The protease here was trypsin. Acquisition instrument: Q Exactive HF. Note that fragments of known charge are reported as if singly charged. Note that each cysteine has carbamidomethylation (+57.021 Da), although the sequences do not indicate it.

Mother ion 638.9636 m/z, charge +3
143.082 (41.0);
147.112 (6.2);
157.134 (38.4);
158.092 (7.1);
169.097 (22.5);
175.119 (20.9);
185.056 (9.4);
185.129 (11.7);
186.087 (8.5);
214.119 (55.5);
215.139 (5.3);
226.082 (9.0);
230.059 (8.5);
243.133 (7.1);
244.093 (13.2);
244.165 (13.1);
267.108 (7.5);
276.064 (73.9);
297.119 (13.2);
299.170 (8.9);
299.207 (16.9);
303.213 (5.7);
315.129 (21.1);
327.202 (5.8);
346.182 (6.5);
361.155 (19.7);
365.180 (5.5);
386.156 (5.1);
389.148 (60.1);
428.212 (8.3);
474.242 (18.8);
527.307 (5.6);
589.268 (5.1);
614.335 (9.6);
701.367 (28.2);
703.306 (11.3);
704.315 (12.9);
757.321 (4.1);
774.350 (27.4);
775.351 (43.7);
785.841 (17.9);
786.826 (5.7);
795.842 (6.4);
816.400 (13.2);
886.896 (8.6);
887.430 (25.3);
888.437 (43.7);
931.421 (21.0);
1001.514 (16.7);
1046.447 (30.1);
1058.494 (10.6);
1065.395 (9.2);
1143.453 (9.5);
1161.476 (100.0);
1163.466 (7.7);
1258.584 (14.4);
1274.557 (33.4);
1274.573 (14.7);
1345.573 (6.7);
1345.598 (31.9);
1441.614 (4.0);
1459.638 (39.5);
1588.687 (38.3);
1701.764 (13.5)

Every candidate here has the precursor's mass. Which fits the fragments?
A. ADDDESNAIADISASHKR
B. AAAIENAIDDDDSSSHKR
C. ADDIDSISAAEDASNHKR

AAAIENAIDDDDSSSHKR, labeled B. Matched b and y ion counts: 3 for A, 18 for B and 3 for C.

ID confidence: confident
What each peak is:
- y10, 1161.476
- b3, 214.119
- b2, 143.082
- y13, 1459.638
- int AI-CO, 157.134
- y14, 1588.687
- y11, 1274.557
- y12, 1345.598
- y9, 1046.447
- y6, 701.367
- int ENA, 315.129
- y8, 931.421
- y1, 175.119
- y14-H2O 2+, 785.841
- a4, 299.207
- y15, 1701.764
- int ENA-H2O, 297.119
- y7, 816.400
- int EN, 244.093
- int AI, 185.129
- y5, 614.335
- y10-H2O, 1143.453
- int EN-H2O, 226.082
- int NAI, 299.170
- y16 2+, 886.896
- int NA, 186.087
- int AIEN, 428.212
- y1-NH3, 158.092
- int IE, 243.133
- b4, 327.202
- y2, 303.213
- y4, 527.307
- int IE-CO, 215.139
- y13-H2O, 1441.614